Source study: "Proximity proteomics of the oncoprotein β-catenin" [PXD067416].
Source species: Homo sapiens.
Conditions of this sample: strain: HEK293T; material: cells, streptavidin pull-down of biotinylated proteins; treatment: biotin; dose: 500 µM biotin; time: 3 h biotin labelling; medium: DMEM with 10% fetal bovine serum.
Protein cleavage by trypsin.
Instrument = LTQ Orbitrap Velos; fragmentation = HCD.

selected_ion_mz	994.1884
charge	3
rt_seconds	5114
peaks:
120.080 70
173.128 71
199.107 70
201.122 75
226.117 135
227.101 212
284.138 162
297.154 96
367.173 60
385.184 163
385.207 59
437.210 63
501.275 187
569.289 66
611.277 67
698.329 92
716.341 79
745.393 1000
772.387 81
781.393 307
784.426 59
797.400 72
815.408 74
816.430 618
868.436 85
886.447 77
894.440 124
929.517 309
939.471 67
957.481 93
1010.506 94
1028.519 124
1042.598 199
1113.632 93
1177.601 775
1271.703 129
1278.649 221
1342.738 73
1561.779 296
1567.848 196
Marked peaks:
501.275 → y4
745.393 → y6
816.430 → y7
929.517 → y8
1042.598 → y9
1113.632 → y10
1271.703 → y12
1342.738 → y13
1567.848 → y15
784.426 → y15^2
201.122 → b2
716.341 → b7
815.408 → b8
886.447 → b9
957.481 → b10
1028.519 → b11
569.289 → b6-18
698.329 → b7-18
797.400 → b8-18
868.436 → b9-18
939.471 → b10-18
1010.506 → b11-18
173.128 → a2
199.107 → int TP
226.117 → int PQ
297.154 → int PQA
385.207 → int PSVT
120.080 → F immonium
Putative peptide: TVESGLEVAAAPSVTPQAGTALLAPFPTQR with an M+1 precursor
Certainty: probable, 90%
Modifications: none | Formula: C132H215N35O43 | Share of listed intensity explained: 63% | Protein: Host cell factor 1 (HCFC1, P51610) | Residues whose order the peaks leave open: T1-V2, E3-E7, P12-T15, P16-Q17, G19-T20, P25-F26, P27-R30